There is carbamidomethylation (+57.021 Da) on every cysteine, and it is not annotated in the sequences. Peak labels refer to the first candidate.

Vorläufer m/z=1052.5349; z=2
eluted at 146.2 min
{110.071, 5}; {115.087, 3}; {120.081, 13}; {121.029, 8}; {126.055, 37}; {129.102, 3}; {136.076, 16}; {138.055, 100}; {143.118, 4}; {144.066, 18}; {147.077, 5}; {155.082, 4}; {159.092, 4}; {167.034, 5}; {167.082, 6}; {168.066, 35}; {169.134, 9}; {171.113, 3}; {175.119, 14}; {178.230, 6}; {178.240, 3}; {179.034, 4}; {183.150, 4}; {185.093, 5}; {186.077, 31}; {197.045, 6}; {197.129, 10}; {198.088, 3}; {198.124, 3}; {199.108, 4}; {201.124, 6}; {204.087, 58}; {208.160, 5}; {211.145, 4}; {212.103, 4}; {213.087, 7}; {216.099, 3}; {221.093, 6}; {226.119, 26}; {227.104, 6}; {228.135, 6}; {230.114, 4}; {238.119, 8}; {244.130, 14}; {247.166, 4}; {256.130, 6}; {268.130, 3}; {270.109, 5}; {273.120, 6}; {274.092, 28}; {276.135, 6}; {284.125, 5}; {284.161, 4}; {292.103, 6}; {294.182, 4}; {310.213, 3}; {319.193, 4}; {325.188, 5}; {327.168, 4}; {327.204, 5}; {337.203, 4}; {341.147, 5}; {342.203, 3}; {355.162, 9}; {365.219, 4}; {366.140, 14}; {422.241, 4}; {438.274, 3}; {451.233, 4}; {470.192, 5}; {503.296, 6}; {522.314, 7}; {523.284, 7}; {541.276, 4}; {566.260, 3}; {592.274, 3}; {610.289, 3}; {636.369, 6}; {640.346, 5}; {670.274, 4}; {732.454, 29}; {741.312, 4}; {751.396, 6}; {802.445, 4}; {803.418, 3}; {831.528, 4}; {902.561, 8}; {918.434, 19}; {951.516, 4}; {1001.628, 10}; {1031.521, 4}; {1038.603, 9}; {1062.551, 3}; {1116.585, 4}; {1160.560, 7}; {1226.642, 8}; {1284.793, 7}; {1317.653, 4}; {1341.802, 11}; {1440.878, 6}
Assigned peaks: y2 208.160 | y3 337.203 | y4 523.284 | y5 636.369 | y6 751.396 | y8 951.516 | y10 1226.642 | b2 221.093 | y3-H2O 319.193 | y9-NH3 1062.551 | Imm-F 120.081 | Imm-Y 136.076 | Imm-W 159.092
Candidates, best first:
1. YGINTTDIFQTVDLWEGK[Label:2H(4)] 0.90
Mods: a SILAC label on K18; Calculated mass: 2103.0462 Da; Error: +4.3 ppm; Share of listed intensity explained: 10%; Bonds covered: 8 of 17; Source protein: Transgelin-2 (TAGLN2, P37802); Position in protein: 103-120

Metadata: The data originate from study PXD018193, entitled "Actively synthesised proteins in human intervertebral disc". Organism(s): Homo sapiens. The sample: material: annulus fibrosus; clinical group: adolescent idiopathic scoliosis (young, non-degenerated); treatment: ex vivo explant culture with heavy arginine and lysine in hypoxia (1% oxygen); time: 7 days; medium: arginine- and lysine-free alpha-MEM with 10% dialysed FBS, Arg6 and Lys4. The proteins had been digested by trypsin. Run on Orbitrap Fusion Lumos, fragmented with HCD.